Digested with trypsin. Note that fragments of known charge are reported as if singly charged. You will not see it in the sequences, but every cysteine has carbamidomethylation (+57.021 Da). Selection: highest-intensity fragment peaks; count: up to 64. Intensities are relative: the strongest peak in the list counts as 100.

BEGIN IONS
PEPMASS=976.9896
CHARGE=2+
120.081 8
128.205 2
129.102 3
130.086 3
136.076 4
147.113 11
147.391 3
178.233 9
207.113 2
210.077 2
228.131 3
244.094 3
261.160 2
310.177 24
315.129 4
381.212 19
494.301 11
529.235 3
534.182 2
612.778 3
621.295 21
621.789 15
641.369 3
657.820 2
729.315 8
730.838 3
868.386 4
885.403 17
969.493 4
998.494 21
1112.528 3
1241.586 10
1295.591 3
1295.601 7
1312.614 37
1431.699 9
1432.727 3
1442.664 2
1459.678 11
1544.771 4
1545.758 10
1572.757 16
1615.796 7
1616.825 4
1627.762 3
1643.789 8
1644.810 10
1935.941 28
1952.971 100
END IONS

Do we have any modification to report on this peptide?
No, there is none to report.

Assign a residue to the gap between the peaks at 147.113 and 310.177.
Taking the difference yields 163.064, in agreement with tyrosine (Y), residue mass 163.063.

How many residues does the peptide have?
Its length is 17 residues.

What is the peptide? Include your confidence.
1) QRDEAEGVINEAFLAYK	99%

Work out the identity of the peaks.
y1 at 147.11 | y2 at 310.18 | y3 at 381.21 | y4 at 494.30 | y5 at 641.37 | b4 at 529.24 | b6 at 729.32 | b8 at 885.40 | b9 at 998.49 | b10 at 1112.53 | b11 at 1241.59 | b11++ at 621.30 | b12 at 1312.61 | b13 at 1459.68 | b14 at 1572.76 | b15 at 1643.79 | y1-H2O at 129.10 | y1-NH3 at 130.09 | b8-NH3 at 868.39 | b11-NH3++ at 612.78 | b12-NH3 at 1295.59 | b13-NH3 at 1442.66 | a14 at 1544.77 | a15 at 1615.80 | precursor at 1952.97 | internal-NE at 244.09 | internal-FL at 261.16 | internal-NEA at 315.13 | imm F at 120.08 | imm Y at 136.08

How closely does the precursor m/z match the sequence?
The computed m/z is 976.9893; the error is therefore +0.4 ppm.